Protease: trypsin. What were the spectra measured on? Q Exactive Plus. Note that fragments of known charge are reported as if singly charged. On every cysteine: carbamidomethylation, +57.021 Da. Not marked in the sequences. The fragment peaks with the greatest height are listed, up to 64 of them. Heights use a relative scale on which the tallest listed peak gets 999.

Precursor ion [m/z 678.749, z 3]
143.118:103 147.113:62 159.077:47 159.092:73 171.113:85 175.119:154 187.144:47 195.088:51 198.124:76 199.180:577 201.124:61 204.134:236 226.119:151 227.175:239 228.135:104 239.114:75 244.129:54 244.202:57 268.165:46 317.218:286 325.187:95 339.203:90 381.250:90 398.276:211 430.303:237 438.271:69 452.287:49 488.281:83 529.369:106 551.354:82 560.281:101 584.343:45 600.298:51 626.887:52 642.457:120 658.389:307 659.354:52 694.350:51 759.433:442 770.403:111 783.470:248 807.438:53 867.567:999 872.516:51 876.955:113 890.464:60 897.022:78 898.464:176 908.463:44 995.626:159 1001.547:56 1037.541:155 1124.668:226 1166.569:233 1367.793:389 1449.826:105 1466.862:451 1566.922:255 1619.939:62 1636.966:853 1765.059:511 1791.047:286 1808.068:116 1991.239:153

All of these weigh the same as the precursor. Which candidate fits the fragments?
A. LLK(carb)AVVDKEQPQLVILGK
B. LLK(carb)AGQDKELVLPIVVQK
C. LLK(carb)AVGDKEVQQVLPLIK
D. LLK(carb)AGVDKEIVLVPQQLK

Option A. Count the b and y ions that match: 18 for A, 6 for B, 8 for C and 6 for D.

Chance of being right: 0.90
Fragment matches: internal-AV-CO at 143.118; y1 at 147.113; internal-AV at 171.113; internal-QP-CO at 198.124; a2 at 199.180; y2 at 204.134; internal-QP at 226.119; b2 at 227.175; internal-DK at 244.129; y3 at 317.218; internal-PQL at 339.203; b3-NH3 at 381.250; b3 at 398.276; y4 at 430.303; internal-PQLV at 438.271; b4-NH3 at 452.287; y5 at 529.369; b5-NH3 at 551.354; b10++ at 584.343; y11++ at 626.887; y6 at 642.457; y14++ at 783.470; y8 at 867.567; y9 at 995.626; y10 at 1124.668; y12 at 1367.793; y13-NH3 at 1449.826; y13 at 1466.862; y15-NH3 at 1619.939; y15 at 1636.966; y16-NH3 at 1791.047; y16 at 1808.068